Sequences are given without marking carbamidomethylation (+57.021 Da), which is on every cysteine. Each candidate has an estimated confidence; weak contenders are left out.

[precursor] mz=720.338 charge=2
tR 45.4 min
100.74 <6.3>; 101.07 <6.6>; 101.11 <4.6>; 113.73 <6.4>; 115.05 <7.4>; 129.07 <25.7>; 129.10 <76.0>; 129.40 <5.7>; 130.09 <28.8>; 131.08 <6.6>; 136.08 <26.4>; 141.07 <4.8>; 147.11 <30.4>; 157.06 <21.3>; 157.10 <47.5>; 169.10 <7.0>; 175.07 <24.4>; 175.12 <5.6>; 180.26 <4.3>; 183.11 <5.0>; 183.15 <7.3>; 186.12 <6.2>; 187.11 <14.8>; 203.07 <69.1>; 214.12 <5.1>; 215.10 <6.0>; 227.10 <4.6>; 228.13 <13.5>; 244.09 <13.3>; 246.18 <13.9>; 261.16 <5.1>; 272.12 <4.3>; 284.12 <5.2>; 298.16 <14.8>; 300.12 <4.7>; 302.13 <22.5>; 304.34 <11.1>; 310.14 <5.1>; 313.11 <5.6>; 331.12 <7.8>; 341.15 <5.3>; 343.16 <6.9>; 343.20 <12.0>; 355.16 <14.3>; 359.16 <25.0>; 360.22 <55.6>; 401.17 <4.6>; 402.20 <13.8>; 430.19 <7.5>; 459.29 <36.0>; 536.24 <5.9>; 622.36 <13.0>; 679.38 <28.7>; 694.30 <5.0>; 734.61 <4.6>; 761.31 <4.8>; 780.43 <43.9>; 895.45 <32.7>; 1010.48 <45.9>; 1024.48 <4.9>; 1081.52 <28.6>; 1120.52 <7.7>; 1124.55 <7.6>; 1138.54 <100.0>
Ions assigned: y1 +K 147.11; y2 +V 246.18; y3 +N 360.22; y4 +V 459.29; y5 +Y 622.36; y6 +G 679.38; y7 +T 780.43; y8 +D 895.45; y9 +D 1010.48; y10 +A 1081.52; y11 +G 1138.54; b2 +SD 203.07; b3 +V 302.13; b4 +G 359.16; b5 +A 430.19; y1-H2O 129.10; y1-NH3 130.09; y3-NH3 343.20; y11-H2O 1120.52; b3-H2O 284.12; b4-H2O 341.15; a2 175.07; a5 402.20; internal GA-CO 101.07; internal GA 129.07; internal VG 157.10; internal VN-CO 186.12; internal DV-CO 187.11; internal VN 214.12; internal DV 215.10; internal VGA 228.13; internal GAD 244.09; internal DVG 272.12; internal DVGA 343.16; imm(K) 101.11; imm(Y) 136.08
Possible sequences:
1) SDVGADDTGYVNVK: confident, 99%
Modifications: none | Molecular formula: C60H94N16O25 | Calculated monoisotopic mass: 1438.6576 Da | Explained intensity: 82% | Stretches of unproven order: S1-D2

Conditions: The digest was prepared with trypsin. Acquisition was done on Q Exactive.